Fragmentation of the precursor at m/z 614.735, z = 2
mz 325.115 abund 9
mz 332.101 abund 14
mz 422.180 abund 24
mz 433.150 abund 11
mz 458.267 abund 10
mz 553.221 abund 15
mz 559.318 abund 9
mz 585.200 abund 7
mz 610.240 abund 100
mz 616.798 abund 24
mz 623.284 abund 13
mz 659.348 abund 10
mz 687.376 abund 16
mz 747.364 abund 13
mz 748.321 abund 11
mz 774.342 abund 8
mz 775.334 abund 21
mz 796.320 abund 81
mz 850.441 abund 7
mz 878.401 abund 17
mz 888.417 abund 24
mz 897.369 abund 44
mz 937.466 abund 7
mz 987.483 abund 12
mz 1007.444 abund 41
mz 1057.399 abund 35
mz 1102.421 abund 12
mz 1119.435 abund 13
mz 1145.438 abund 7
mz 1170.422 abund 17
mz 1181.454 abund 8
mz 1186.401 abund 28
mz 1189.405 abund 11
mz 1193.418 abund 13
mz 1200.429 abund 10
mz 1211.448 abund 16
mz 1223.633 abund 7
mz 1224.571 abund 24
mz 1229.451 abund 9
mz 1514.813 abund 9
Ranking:
1. GNC(cam)TWGMSC(cam)R | very strong
PTMs: carbamidomethylation on C3 and carbamidomethylation on C9 | Formula: C47H73N17O16S3 | Calculated mass: 1227.4583 Da | Bonds covered: 6 of 9 | Source protein: Zinc finger CCCH domain-containing protein 18 (Zc3h18, Q0P678) | Stretches of unproven order: G1-N2, S8-R10
Explained peaks: 422.180 [y3] | 553.221 [y4] | 610.240 [y5] | 796.320 [y6] | 897.369 [y7] | 1057.399 [y8] | 332.101 [b3] | 433.150 [b4]

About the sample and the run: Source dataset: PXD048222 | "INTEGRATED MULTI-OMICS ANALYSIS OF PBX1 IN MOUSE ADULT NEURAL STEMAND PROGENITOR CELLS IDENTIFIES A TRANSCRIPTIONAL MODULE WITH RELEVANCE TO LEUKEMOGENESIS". The sample was obtained from Mus musculus. The proteins underwent trypsin digestion. The instrument was timsTOF Pro 2. Note that fragments of known charge are reported as if singly charged.